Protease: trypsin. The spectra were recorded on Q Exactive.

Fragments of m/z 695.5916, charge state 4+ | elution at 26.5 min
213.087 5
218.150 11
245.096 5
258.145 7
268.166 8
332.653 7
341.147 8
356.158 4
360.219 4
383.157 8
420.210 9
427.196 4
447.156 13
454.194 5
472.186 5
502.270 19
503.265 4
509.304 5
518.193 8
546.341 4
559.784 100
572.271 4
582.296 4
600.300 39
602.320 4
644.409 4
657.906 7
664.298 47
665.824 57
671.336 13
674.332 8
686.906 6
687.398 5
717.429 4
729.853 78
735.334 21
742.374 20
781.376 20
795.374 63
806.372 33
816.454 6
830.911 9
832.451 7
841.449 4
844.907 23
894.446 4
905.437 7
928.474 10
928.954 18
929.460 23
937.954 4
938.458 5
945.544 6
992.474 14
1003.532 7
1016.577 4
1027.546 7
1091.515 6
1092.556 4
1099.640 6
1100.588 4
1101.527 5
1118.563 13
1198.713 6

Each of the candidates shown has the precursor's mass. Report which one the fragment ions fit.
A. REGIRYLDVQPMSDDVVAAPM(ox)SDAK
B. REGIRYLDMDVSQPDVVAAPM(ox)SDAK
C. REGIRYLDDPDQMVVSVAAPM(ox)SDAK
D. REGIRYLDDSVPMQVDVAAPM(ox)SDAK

C

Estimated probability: 99%
Fragment assignments: int DP 213.087 | y2 218.150 | int PM(ox) 245.096 | int SVA 258.145 | y6++ 332.653 | int PDQ 341.147 | y4 420.210 | int PM(ox)SD 447.156 | int PDQM 472.186 | b8++ 502.270 | int PM(ox)SDA 518.193 | int IRYL 546.341 | b9++ 559.784 | y6-CH4SO 600.300 | y6 664.298 | b11++ 665.824 | y7-CH4SO 671.336 | b12++ 729.853 | y7 735.334 | y8-CH4SO 742.374 | b13++ 795.374 | y8 806.372 | b14++ 844.907 | b15++ 894.446 | y9 905.437 | y10-CH4SO 928.474 | b16-H2O++ 928.954 | b16-H2O++ isotope 929.460 | b16++ 937.954 | b16++ isotope 938.458 | y10 992.474 | b8 1003.532 | y11-CH4SO 1027.546 | b9-NH3 1101.527 | b9 1118.563